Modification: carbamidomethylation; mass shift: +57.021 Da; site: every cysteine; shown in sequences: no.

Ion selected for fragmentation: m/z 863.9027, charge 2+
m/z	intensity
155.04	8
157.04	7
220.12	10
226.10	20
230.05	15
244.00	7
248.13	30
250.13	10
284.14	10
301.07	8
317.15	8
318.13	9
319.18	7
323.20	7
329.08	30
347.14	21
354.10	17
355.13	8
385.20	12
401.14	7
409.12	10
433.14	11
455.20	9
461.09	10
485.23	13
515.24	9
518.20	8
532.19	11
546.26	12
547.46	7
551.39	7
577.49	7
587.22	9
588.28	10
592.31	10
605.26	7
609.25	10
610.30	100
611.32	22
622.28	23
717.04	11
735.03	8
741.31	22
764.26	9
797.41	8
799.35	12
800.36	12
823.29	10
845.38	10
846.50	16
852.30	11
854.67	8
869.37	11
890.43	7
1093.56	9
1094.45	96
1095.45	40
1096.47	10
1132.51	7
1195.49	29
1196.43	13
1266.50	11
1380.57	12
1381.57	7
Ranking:
1. CSVNATPQQMPQTEK[Label:13C(6)15N(2)] [very high, 99%]
Mods: a heavy SILAC label on K15; Chemical formula: C63[13C]6H115N19[15N]2O26S2; Calculated monoisotopic mass: 1725.7906 Da; Observed mass: 1725.791 Da; Order taken from the database: C1-S2, P7-Q8, P11-Q12
Labelled peaks: 155.04 -> y1 +K[Label:13C(6)15N(2)], 284.14 -> y2 +E, 385.20 -> y3 +T, 610.30 -> y5 +PQ, 741.31 -> y6 +M, 869.37 -> y7 +Q, 1094.45 -> y9 +PQ, 1195.49 -> y10 +T, 1266.50 -> y11 +A, 1380.57 -> y12 +N, 248.13 -> b2 +CS, 347.14 -> b3 +V, 461.09 -> b4 +N, 532.19 -> b5 +A, 592.31 -> y5-H2O, 852.30 -> y7-NH3, 230.05 -> b2-H2O, 329.08 -> b3-H2O, 515.24 -> b5-NH3, 220.12 -> a2, 433.14 -> a4, 605.26 -> a6, 611.32 -> y5 isotope, 1095.45 -> y9 isotope, 1381.57 -> y12 isotope

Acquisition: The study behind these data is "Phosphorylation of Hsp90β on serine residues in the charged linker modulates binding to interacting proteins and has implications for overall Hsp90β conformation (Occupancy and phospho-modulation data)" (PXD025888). The sample was sourced from Homo sapiens. The measurements were made on Orbitrap Fusion. MS2 resolution: low (0.5 m/z tolerance).